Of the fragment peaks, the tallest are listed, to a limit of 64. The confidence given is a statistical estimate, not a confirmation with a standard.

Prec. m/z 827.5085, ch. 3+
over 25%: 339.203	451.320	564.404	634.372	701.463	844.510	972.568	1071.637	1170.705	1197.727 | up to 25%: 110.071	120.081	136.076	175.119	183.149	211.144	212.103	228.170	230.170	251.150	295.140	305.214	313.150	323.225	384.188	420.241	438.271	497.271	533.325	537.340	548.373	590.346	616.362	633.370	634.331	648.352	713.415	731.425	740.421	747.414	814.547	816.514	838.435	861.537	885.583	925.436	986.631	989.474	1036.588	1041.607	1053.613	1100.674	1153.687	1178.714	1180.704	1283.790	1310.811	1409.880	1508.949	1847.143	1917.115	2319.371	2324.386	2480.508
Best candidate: (tmtpro)-DITPLQVVLPNTALHLK(tmtpro) (0.99)
PTMs: a TMTpro tag on the N-terminus and a TMTpro tag on K17
Formula: C102[13C]14H196N24[15N]4O30
Monoisotopic mass: 2479.5023 Da
Backbone bonds with an ion: 16 of 16
Protein: Major vault protein (Mvp, Q62667)
Order not fixed by the main ion series: none
Ion assignments:
y8: 1197.727
b3: 634.372
b6: 972.568
b7: 1071.637
y3: 701.463
b5: 844.510
PLQ internal: 339.203
b8: 1170.705
y2: 564.404
y1: 451.320
y9: 1310.811
b9: 1283.790
y4: 814.547
b4-18: 713.415
b3-18: 616.362
b1: 420.241
b4: 731.425
imm. H: 110.071
b2: 533.325
y5: 885.583
y10: 1409.880
PNTALH internal: 634.331
y7: 1100.674
y6: 986.631
y8-17: 1180.704
b8-17: 1153.687
PNTA internal: 384.188
PLQV internal: 438.271
a5: 816.514
PNT internal: 313.150
PNTAL internal: 497.271
PL internal: 211.144
p: 2480.508
PN internal: 212.103
y14: 1847.143
PL-28 internal: 183.149
cleaved tag: 305.214
LH internal: 251.150
PLQVV internal: 537.340
b15: 1917.115
y11: 1508.949
PNT-18 internal: 295.140

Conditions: The sample comes from Rattus norvegicus. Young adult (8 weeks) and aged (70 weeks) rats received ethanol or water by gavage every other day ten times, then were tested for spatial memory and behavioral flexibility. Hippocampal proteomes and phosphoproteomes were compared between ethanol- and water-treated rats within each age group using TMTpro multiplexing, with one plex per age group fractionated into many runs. Recorded for this sample: material: hippocampus; time: young adult (8 weeks old at start); tmt mix: ethanol gavage and water gavage rats; fraction: 18. Enzyme: trypsin. Instrument for these spectra: Q Exactive HF.